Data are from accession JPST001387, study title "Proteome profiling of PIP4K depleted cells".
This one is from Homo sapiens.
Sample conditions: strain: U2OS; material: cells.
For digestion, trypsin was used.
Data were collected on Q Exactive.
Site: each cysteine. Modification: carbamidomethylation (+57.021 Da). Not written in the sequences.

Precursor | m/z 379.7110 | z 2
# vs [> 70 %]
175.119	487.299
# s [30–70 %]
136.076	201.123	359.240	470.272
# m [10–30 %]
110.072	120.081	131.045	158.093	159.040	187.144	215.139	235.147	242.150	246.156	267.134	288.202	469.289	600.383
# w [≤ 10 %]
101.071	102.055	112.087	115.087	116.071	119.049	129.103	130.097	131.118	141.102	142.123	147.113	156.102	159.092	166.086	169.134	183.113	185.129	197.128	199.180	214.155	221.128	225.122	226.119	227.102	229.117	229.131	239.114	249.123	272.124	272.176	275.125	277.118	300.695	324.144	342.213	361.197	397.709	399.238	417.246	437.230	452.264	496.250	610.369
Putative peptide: [Carbamyl]-DIGAIAR
Posterior probability: 45%
Close rivals: [Carbamyl]-DLGALAR (45%)
Ions assigned (first sequence): 112.087 = immonium R-NH3 | 131.045 = a1 | 158.093 = y1-NH3 | 159.040 = b1 | 175.119 = y1 | 185.129 = int(AI) | 229.131 = y2-NH3 | 242.150 = int(IGA) | 246.156 = y2 | 272.124 = b2 | 300.695 = y6(2+) | 342.213 = y3-NH3 | 359.240 = y3 | 470.272 = y5-NH3 | 487.299 = y5 | 600.383 = y6